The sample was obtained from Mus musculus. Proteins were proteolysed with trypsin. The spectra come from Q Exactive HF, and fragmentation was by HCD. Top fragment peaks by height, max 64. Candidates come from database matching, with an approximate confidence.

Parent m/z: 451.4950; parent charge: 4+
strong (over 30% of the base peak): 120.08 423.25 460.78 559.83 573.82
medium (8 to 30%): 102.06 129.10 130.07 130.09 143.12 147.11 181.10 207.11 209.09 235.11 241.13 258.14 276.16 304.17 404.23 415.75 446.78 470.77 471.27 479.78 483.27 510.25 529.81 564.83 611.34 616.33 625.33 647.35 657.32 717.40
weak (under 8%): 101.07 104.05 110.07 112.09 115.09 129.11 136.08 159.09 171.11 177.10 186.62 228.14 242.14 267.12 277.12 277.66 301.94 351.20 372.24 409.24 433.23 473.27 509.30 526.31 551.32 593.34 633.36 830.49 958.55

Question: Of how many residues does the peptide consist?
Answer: Residue count: 15.

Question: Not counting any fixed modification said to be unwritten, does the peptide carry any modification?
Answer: No, nothing to report.

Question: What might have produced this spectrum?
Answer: TRPQAPRLPEFSFEK, probability 99%

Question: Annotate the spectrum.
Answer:
imm Q 101.07
imm E 102.06
imm R-NH3 112.09
imm F 120.08
y1-H2O 129.10
imm R 129.11
y1-NH3 130.09
y1 147.11
internal FS-CO 207.11
internal FS 235.11
b2-NH3 241.13
b4 2+ 242.14
y2-H2O 258.14
y2 276.16
internal EF 277.12
b5 2+ 277.66
b7 2+ 404.23
b8 2+ 460.78
b4 483.27
b9 2+ 509.30
y4 510.25
b10 2+ 573.82
internal PRLPE 593.34
y10-H2O 2+ 616.33
y10 2+ 625.33
b11 2+ 647.35
y5 657.32

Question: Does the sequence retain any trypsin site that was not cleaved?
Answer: Yes: after R7 (1 in all).